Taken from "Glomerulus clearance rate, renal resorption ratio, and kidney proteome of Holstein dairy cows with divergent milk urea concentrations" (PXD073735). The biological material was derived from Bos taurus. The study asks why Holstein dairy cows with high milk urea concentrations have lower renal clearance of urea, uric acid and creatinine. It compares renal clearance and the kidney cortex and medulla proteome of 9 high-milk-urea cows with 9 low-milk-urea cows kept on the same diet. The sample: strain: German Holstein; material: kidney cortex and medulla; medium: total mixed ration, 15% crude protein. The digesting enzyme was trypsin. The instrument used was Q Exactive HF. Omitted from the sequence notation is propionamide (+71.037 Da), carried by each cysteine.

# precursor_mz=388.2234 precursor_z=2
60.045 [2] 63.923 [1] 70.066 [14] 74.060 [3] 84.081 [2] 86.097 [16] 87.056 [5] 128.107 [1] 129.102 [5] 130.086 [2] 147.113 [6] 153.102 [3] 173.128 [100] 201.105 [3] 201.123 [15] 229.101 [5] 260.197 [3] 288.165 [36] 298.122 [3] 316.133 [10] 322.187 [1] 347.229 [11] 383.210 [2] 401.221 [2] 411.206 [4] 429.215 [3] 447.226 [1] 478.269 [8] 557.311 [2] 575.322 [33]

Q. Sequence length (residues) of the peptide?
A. 7 residues in total.

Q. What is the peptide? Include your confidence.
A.
  SLPMSLK [very high, 99%]

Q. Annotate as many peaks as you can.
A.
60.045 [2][a1] 63.923 [1][?] 70.066 [14][immonium P] 74.060 [3][?] 84.081 [2][immonium K-NH3] 86.097 [16][immonium L/I] 87.056 [5][?] 128.107 [1][?] 129.102 [5][y1-H2O] 130.086 [2][y1-NH3] 147.113 [6][y1] 153.102 [3][?] 173.128 [100][a2] 201.105 [3][int PM-CO] 201.123 [15][b2] 229.101 [5][int PM] 260.197 [3][y2] 288.165 [36][y5++] 298.122 [3][int PMS-H2O] 316.133 [10][int PMS] 322.187 [1][?] 347.229 [11][y3] 383.210 [2][?] 401.221 [2][a4] 411.206 [4][b4-H2O] 429.215 [3][b4] 447.226 [1][?] 478.269 [8][y4] 557.311 [2][y5-H2O] 575.322 [33][y5]

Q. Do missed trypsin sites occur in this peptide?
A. No, none.

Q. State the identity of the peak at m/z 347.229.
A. The signal at m/z 347.229 corresponds to y3, namely the last 3 residues (SLK), charge 1+.

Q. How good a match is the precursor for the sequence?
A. Referenced to the computed m/z of 388.2228, the error is +1.7 ppm.

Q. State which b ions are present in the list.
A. b2 and b4.